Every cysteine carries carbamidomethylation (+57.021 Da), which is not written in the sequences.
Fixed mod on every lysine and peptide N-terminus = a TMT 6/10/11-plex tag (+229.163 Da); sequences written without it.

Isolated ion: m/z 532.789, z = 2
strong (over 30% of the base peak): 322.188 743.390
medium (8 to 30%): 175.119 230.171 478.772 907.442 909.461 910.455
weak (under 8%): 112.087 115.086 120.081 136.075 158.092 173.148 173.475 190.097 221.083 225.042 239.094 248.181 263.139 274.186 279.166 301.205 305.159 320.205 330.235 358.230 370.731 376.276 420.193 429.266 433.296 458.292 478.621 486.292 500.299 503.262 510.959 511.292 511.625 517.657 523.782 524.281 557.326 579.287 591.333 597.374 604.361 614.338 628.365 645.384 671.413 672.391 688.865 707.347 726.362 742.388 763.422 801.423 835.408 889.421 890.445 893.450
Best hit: QQAADFR
Match probability: 98%
Theoretical neutral mass: 1063.5613 Da; Matched intensity: 67%; Bond coverage: 6 of 6; Protein match: Proteasome subunit alpha type (CHLRE_17g705400v5, A8IRE2); Organism: Chlamydomonas reinhardtii; Residues the ladder does not order: none
Explained peaks:
y2	322.188
b5	743.390
intact tag	230.171
y1	175.119
b4	628.365
b1	358.230
y2-NH3	305.159
b2	486.292
b3	557.326
immonium F	120.081
b6	890.445
b5-NH3	726.362
y1-NH3	158.092
a1	330.235
y6	707.347
p-NH3++	524.281
y3-NH3	420.193
p-H2O++	523.782
immonium R-NH3	112.087
a2	458.292
y5	579.287

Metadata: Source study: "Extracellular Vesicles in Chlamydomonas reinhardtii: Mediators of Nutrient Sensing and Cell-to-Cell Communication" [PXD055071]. This sample is of Chlamydomonas reinhardtii origin. Experimental condition: material: extracellular vesicles from culture medium. For digestion, trypsin was used. Mass spectrometer Orbitrap Fusion, fragmentation HCD.